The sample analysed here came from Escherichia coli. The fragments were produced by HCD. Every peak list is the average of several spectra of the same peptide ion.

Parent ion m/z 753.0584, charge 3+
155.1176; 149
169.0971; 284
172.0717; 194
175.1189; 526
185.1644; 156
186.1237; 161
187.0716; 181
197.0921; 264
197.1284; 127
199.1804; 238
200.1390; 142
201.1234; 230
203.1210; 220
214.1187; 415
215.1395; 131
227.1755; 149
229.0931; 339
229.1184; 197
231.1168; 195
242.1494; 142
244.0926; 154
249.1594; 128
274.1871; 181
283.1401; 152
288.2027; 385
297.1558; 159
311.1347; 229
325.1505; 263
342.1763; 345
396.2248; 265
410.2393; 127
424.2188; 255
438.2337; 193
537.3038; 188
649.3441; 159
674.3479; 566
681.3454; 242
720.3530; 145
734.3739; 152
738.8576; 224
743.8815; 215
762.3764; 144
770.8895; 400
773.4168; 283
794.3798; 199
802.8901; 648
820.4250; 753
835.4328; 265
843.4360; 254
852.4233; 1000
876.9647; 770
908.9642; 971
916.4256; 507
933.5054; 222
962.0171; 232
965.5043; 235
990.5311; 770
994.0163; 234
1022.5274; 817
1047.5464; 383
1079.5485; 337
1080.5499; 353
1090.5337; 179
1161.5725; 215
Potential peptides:
- VNGGLLVQDRDLGM[+15.9949]VGAEELR [0.99]
Molecular formula: C94H161N29O33S
Calculated mass: 2256.1532 Da
Explained intensity: 71%
Protein: Bifunctional purine biosynthesis protein PurH (purH, P15639)
Species: Escherichia coli
Order not fixed by the main ion series: R10-M14, G16-E19
Explained peaks: 175.12: y1 +R | 288.20: y2 +L | 674.35: y6 | 773.42: y7 +V | 681.35: y12 2+ | 738.86: y13 2+ +D | 802.89: y14 2+ +Q | 852.42: y15 2+ +V | 908.96: y16 2+ +L | 965.50: y17 2+ +L | 994.02: y18 2+ +G | 1022.53: y19 2+ +G | 1079.55: y20 2+ +N | 214.12: b2 +VN | 649.34: y12-CH4SO 2+ | 770.89: y14-CH4SO 2+ | 794.38: y14-NH3 2+ | 820.43: y15-CH4SO 2+ | 876.96: y16-CH4SO 2+ | 933.51: y17-CH4SO 2+ | 962.02: y18-CH4SO 2+ | 990.53: y19-CH4SO 2+ | 1047.55: y20-CH4SO 2+ | 197.09: b2-NH3 | 311.13: b4-NH3 | 424.22: b5-NH3 | 537.30: b6-NH3 | 186.12: a2 | 172.07: int(NG) | 199.18: int(LL-CO) | 201.12: int(DL-CO) | 227.18: int(LL) | 229.09: int(NGG) | 229.12: int(DL) | 244.09: int(QD) | 342.18: int(NGGL)